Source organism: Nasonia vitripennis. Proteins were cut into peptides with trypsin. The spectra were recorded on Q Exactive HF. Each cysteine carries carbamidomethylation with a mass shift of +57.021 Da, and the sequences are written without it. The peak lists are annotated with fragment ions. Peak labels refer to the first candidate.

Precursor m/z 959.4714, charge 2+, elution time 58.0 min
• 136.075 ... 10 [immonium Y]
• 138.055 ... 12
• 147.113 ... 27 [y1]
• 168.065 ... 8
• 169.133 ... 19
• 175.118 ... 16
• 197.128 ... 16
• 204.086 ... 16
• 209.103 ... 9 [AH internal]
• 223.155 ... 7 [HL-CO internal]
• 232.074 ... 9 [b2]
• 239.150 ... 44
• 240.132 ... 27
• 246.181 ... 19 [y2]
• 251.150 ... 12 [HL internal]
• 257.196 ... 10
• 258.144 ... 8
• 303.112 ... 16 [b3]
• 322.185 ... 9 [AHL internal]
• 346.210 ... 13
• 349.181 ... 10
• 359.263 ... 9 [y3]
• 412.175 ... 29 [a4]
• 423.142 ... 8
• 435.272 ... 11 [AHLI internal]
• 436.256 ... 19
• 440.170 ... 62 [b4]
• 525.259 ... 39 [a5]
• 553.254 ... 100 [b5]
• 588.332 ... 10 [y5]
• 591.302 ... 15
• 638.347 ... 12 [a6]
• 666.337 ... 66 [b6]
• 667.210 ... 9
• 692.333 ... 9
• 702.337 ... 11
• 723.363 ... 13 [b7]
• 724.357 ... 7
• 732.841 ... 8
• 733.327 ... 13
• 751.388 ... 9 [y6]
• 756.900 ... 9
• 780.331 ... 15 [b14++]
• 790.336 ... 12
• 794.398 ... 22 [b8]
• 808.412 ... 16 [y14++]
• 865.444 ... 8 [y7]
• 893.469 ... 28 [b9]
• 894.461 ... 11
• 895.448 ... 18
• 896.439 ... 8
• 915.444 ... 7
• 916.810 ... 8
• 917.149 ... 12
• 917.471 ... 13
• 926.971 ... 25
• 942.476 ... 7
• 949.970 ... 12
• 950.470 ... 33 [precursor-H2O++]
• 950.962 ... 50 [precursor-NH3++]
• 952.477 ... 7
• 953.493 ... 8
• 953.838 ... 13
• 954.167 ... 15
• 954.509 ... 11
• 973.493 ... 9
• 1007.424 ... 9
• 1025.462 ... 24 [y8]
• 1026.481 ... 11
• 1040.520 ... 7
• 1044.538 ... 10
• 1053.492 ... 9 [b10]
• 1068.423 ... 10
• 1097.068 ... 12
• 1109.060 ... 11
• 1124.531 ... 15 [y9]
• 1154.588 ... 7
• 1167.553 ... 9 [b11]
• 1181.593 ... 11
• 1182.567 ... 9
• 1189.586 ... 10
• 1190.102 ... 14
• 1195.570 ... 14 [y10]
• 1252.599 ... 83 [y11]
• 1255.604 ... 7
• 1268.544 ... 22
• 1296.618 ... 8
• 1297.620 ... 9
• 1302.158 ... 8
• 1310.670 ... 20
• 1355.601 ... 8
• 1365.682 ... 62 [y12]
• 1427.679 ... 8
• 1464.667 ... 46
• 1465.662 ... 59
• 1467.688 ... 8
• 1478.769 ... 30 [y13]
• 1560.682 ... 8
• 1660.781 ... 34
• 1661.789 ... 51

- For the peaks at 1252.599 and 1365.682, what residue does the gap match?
  Delta = 113.083; match: leucine or isoleucine (L/I) (residue mass 113.084).

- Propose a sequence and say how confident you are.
  1. CAAHLIGAVCNYNDLVK, probability 0.99

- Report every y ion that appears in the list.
  y1, y2, y3, y5, y6, y7, y8, y9, y10, y11, y12, y13 and y14.

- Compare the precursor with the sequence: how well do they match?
  The m/z calculates to 959.4691, so the error is +2.4 ppm.

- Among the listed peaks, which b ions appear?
  b2, b3, b4, b5, b6, b7, b8, b9, b10, b11 and b14.

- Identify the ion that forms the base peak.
  The peak at m/z 553.254 is the ion b5, which here means the first 5 residues (CAAHL), charge 1+.